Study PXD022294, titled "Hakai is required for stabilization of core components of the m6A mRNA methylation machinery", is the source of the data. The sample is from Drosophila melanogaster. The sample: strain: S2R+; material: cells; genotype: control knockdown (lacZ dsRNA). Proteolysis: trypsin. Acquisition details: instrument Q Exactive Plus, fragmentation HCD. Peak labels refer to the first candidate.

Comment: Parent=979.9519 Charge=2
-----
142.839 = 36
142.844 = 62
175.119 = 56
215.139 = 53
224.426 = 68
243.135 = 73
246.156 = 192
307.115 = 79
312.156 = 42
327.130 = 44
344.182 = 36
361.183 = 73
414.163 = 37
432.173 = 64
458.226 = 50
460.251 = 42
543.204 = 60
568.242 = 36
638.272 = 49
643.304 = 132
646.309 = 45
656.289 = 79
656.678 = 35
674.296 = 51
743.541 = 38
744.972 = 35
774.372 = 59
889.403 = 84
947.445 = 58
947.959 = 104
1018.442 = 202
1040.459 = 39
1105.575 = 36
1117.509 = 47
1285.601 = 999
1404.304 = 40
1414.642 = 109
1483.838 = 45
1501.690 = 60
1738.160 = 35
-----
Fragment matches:
175.119 y(1)
215.139 a(2)
243.135 b(2)
246.156 y(2)
344.182 b(3)
361.183 y(3)
432.173 internal ETNS
458.226 b(4)
460.251 y(4)
643.304 y(12)^2
646.309 y(6)
656.289 b(6)-18
674.296 b(6)
774.372 y(7)
889.403 y(8)
1018.442 y(9)
1117.509 y(10)
1285.601 y(12)
1414.642 y(13)
1501.690 y(14)
Peptide call: IETNSEPAVEDQADVDAR
Confidence: confident, 99%
Alternative assignments: none found
Mods: none | Calculated monoisotopic mass: 1957.8865 Da | Intensity explained: 72% | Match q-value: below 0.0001 | Protein: Cell division cycle 5, isoform A (Cdc5, Q9W0R0) | Location: 506-523 | Protein's organism: Drosophila melanogaster | Measured neutral mass: 1957.889 Da